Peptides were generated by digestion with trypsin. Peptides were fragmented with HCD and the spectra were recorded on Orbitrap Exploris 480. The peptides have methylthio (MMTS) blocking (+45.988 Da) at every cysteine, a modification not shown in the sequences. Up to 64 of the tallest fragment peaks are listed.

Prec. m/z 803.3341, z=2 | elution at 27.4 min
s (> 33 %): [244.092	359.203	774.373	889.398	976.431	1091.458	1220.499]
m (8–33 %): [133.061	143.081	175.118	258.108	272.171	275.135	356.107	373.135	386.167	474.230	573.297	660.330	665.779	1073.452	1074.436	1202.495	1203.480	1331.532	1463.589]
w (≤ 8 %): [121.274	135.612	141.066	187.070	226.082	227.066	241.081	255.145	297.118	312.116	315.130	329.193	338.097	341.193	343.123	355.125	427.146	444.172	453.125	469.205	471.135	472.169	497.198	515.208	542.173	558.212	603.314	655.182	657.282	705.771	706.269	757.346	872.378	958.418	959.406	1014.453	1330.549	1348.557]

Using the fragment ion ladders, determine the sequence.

Neutral precursor mass: 1604.654 Da, from m/z 803.3341 at charge 2+.

In the y series, reading runs from the C-terminus and begins at water plus a proton (19.018):
y1 175.118: +156.100 = R
y2 272.171: +97.053 = P
y3 359.203: +87.032 = S
y4 474.230: +115.027 = D
y5 573.297: +99.067 = V
y6 660.330: +87.033 = S
y7 774.373: +114.043 = N
y8 889.398: +115.025 = D
y9 976.431: +87.033 = S
y10 1091.458: +115.027 = D
y11 1220.499: +129.041 = E
y12 1348.557: +128.058 = Q
y13 1463.589: +115.032 = D
Last y ion to MH+: 142.07 = possibly A + A

From the N-terminus, the b series, with one proton (1.007) as its origin:
b2 143.081: +142.074 = possibly A + A
b3 258.108: +115.027 = D
b4 386.167: +128.059 = Q
b5 515.208: +129.041 = E

The steps fix [142.074]DQEDSDNSVDSPR, where a mass stands for residues that they leave open.

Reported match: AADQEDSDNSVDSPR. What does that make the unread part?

142.074 = AA (calculated 142.074)
Whole peptide: calculated 1604.655 Da, measured 1604.654.

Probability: 99%
Peak labels: y(1) 175.118, y(2) 272.171, y(3) 359.203, y(4) 474.230, y(5) 573.297, y(6) 660.330, y(7) 774.373, y(8) 889.398, y(9) 976.431, y(10) 1091.458, y(11) 1220.499, y(12) 1348.557, y(13) 1463.589, b(2) 143.081, b(3) 258.108, b(4) 386.167, b(5) 515.208, y(2)-NH3 255.145, y(3)-H2O 341.193, y(7)-NH3 757.346, y(8)-NH3 872.378, y(9)-H2O 958.418, y(9)-NH3 959.406, y(10)-H2O 1073.452, y(10)-NH3 1074.436, y(11)-H2O 1202.495, y(11)-NH3 1203.480, y(12)-H2O 1330.549, y(12)-NH3 1331.532, y(12)-H2O(2+) 665.779, b(5)-H2O 497.198, internal AD 187.070, internal DQ 244.092, internal ADQ 315.130, internal DQE-H2O 355.125, internal DQE 373.135, internal ADQE 444.172